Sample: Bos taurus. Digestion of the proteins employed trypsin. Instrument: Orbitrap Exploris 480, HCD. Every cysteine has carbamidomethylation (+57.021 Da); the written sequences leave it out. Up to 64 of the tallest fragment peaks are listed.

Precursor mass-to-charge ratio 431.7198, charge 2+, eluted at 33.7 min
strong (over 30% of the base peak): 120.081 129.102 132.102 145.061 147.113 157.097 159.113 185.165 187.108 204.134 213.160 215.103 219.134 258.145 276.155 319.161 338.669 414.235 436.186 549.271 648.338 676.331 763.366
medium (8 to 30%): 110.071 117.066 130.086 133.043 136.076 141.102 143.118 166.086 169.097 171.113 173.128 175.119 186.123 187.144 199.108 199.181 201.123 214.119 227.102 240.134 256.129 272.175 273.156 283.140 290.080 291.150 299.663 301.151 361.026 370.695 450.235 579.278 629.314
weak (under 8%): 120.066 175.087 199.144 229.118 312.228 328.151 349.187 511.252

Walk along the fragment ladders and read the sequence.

At charge 2+, a precursor m/z of 431.7198 gives a neutral mass of 861.425 Da.

From the C-terminus, the y series, with water plus one proton (19.018) as its origin:
y1 147.113: +128.095 = K
y2 276.155: +129.042 = E
y3 436.186: +160.031 = C(+57.02)
y4 549.271: +113.085 = L/I
y5 648.338: +99.067 = V
y6 763.366: +115.028 = D
Going from the last y ion to the whole peptide (MH+): 99.07 = V

Peptide: VDVICEK | calculated mass: 861.427 Da. The mass differences alone cannot distinguish L from I.

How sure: confident
Peaks accounted for:
m/z 129.102: y1-H2O
m/z 130.086: y1-NH3
m/z 133.043: imm C(cam)
m/z 147.113: y1
m/z 187.108: a2
m/z 215.103: b2
m/z 258.145: y2-H2O
m/z 276.155: y2
m/z 436.186: y3
m/z 549.271: y4
m/z 648.338: y5
m/z 763.366: y6